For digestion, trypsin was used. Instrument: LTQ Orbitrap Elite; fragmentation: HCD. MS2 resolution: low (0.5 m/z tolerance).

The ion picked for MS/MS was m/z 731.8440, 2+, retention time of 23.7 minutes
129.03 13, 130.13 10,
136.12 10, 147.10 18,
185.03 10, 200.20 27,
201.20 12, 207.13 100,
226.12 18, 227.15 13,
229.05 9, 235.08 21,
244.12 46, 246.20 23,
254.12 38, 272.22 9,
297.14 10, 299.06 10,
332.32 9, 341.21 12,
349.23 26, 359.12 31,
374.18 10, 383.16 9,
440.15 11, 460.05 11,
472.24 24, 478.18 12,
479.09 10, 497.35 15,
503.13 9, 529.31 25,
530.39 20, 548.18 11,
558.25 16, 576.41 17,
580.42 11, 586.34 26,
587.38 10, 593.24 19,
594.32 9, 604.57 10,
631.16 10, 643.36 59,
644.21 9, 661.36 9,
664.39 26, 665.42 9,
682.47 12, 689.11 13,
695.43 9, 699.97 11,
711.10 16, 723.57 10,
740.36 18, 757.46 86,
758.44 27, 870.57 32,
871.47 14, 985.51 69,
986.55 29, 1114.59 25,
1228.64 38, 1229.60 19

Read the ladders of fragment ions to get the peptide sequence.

The precursor appears at m/z 731.8440 with charge 2+; its neutral mass is 1461.673 Da.

The y ions, taken from the C-terminus, build up from water plus a proton (19.018):
y1 147.10: +128.08 = K/Q
y2 246.20: +99.10 = V
y4 472.24: +226.04 = a gap that fits E + P, or L/I + L/I (order open)
y5 529.31: +57.07 = G
y6 586.34: +57.03 = G
y7 643.36: +57.02 = G
y8 757.46: +114.10 = N
y9 870.57: +113.11 = L/I
y10 985.51: +114.94 = D
y11 1114.59: +129.08 = E
y12 1228.64: +114.05 = N
From the last y ion up to MH+: 234.04 = residues not identified by this step

From the N-terminus, the b series, with one proton (1.007) as its origin:
b 235.08: +234.07 = residues not identified by this step
b 349.23: +114.15 = N
b 478.18: +128.95 = E
b 593.24: +115.06 = D

Sequence with mass gaps: [gap 234.07]NEDLNGGG[gap 226.04]V(K/Q). Mass does not tell L from I, so L stands for either.

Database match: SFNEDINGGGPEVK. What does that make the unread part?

The gap of 234.07 is SF, calculated 234.100.
The gap of 226.04 is PE, calculated 226.095.
Total: 1461.674 Da calculated, 1461.673 Da from the precursor.

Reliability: 99%
Fragment assignments:
129.03	y1-H2O
147.10	y1
207.13	a2
235.08	b2
246.20	y2
349.23	b3
472.24	y4
478.18	b4
529.31	y5
586.34	y6
587.38	y6 M+1
593.24	b5
594.32	b5 M+1
643.36	y7
644.21	y7 M+1
740.36	y8-NH3
757.46	y8
758.44	y8 M+1
870.57	y9
871.47	y9 M+1
985.51	y10
986.55	y10 M+1
1114.59	y11
1228.64	y12
1229.60	y12 M+1